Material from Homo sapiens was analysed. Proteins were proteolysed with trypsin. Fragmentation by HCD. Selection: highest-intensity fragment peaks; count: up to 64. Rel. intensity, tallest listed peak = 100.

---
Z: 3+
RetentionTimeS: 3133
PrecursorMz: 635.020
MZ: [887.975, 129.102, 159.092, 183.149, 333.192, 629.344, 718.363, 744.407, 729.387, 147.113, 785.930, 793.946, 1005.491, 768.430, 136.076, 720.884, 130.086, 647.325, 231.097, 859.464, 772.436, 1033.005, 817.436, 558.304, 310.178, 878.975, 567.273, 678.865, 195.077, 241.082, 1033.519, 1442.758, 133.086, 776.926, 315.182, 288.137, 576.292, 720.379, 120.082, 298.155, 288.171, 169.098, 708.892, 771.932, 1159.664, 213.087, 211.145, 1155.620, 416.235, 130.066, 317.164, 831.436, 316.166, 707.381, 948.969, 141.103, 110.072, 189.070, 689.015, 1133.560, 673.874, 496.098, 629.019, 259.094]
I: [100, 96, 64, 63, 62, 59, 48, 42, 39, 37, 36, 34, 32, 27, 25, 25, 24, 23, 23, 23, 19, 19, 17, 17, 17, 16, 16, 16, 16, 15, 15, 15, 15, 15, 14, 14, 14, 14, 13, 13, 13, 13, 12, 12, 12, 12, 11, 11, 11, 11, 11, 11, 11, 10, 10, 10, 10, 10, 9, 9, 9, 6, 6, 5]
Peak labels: 147.113: y1 +K; 333.192: y2 +W; 1159.664: y9; 708.892: y11++ +AW; 744.407: y12++ +A; 793.946: y13++ +V; 859.464: y14++ +M; 887.975: y15++ +G; 317.164: b3 +KGM; 416.235: b4 +V; 558.304: b6 +AA; 678.865: b12++; 729.387: b13++ +T; 785.930: b14++ +I; 878.975: b15++ +W; 129.102: y1-H2O; 130.086: y1-NH3; 315.182: y2-H2O; 316.166: y2-NH3; 169.098: b2-NH3; 720.379: b13-H2O++; 776.926: b14-H2O++; 629.019: precursor-H2O+++; 629.344: precursor-NH3+++; 189.070: int GM; 288.137: int GMV; 159.092: imm W
Top candidate: KGMVAAWSQRLQTIWK (confident)
PTMs: none
Explained intensity: 56%
Order taken from the database: S8-Q12